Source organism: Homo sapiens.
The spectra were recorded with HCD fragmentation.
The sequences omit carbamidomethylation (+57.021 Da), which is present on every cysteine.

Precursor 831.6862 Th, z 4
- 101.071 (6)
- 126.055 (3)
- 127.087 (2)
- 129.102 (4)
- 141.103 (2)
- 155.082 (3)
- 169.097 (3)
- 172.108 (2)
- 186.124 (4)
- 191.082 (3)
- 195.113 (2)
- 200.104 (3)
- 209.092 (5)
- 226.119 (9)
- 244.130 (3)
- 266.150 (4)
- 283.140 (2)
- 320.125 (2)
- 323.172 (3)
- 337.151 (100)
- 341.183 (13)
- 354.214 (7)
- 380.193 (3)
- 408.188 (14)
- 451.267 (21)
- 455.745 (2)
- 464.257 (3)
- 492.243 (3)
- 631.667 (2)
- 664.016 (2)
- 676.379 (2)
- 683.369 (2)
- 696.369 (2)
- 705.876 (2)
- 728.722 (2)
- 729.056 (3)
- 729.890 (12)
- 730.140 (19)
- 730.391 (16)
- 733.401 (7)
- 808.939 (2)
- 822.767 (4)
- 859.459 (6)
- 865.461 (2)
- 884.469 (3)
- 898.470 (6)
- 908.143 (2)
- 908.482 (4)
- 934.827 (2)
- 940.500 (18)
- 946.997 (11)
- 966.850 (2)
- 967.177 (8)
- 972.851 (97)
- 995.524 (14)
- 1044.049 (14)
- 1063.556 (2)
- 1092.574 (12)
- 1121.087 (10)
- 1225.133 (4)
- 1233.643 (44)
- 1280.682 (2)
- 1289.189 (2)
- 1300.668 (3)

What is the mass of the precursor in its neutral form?
Applying (m/z − 1.00728) × 4 yields 3322.716 Da.

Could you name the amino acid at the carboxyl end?
Q = glutamine.

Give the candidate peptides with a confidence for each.
[Gln->pyro-Glu]-QPQAPPAGKPQGPPPPPQGGRPPRPAQGQQPPQ (high, 99%)

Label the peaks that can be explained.
| m/z | ion |
|---|---|
| 101.071 | immonium Q |
| 127.087 | internal GP-CO |
| 141.103 | internal AP-CO |
| 155.082 | internal GP |
| 169.097 | internal AP |
| 172.108 | internal QA-CO |
| 186.124 | internal GK |
| 191.082 | b2-H2O |
| 195.113 | internal PP |
| 200.104 | internal QA |
| 209.092 | b2 |
| 226.119 | y2-H2O |
| 244.130 | y2 |
| 266.150 | internal APP |
| 283.140 | internal PQG |
| 320.125 | b3-NH3 |
| 323.172 | y3-H2O |
| 337.151 | b3 |
| 341.183 | y3 |
| 354.214 | internal KPQ |
| 380.193 | a4 |
| 408.188 | b4 |
| 451.267 | internal PPAGK |
| 631.667 | y18(3+) |
| 664.016 | y19(3+) |
| 696.369 | y20(3+) |
| 728.722 | y21(3+) |
| 729.056 | y21(3+) M+1 |
| 822.767 | y24(3+) |
| 865.461 | y25(3+) |
| 884.469 | y26(3+) |
| 898.470 | y17(2+) |
| 908.143 | y27(3+) |
| 908.482 | y27(3+) M+1 |
| 940.500 | y28(3+) |
| 946.997 | y18(2+) |
| 972.851 | y29(3+) |
| 995.524 | y19(2+) |
| 1044.049 | y20(2+) |
| 1092.574 | y21(2+) |
| 1121.087 | y22(2+) |
| 1225.133 | y24-NH3(2+) |
| 1233.643 | y24(2+) |
| 1300.668 | y12 |

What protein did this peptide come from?
Basic salivary proline-rich protein 4 (PRB4, P10163), residues 278 to 310.

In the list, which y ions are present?
y2, y3, y12, y17, y18, y19, y20, y21, y22, y24, y25, y26, y27, y28 and y29.